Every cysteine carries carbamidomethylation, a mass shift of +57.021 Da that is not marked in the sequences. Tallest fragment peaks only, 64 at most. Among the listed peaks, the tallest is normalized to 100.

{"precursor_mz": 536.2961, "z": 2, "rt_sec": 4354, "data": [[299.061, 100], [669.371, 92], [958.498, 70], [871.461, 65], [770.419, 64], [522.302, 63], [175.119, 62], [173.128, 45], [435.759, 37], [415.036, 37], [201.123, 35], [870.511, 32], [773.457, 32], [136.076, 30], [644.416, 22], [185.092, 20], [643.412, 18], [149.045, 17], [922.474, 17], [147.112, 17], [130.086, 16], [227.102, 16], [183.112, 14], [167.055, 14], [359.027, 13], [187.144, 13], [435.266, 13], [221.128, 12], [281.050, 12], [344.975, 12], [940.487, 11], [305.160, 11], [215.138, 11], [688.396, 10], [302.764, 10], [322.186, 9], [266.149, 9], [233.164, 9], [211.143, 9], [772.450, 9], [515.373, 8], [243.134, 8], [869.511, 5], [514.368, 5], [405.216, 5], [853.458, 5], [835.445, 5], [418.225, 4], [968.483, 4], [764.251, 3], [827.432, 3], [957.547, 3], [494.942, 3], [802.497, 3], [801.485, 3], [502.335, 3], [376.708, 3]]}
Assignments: {"y1 +R": 175.119, "y2 +F": 322.186, "y3 +L": 435.266, "y4 +S": 522.302, "y5 +F": 669.371, "y6 +T": 770.419, "y7 +T": 871.461, "y8 +S": 958.498, "b2 +LS": 201.123, "y2-NH3": 305.160, "y6-H2O 2+": 376.708, "y7-H2O": 853.458, "y8-H2O": 940.487, "b2-H2O": 183.112, "a2": 173.128}
Ranked matches:
1. LSTTFSLFR: 0.99
Mods: none
Formula: C50H78N12O14
Precursor error: +1.5 ppm
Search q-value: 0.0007
Precursor neutral mass: 1070.578 Da
Residues the ladder does not order: none
Probably co-isolated: LSPEELLLR, charge 2, m/z 535.32; its peaks: y4 514.368, y5 643.412, y6 772.450, y7 869.511

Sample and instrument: For digestion, trypsin was used. The experiment used Q Exactive as its mass spectrometer.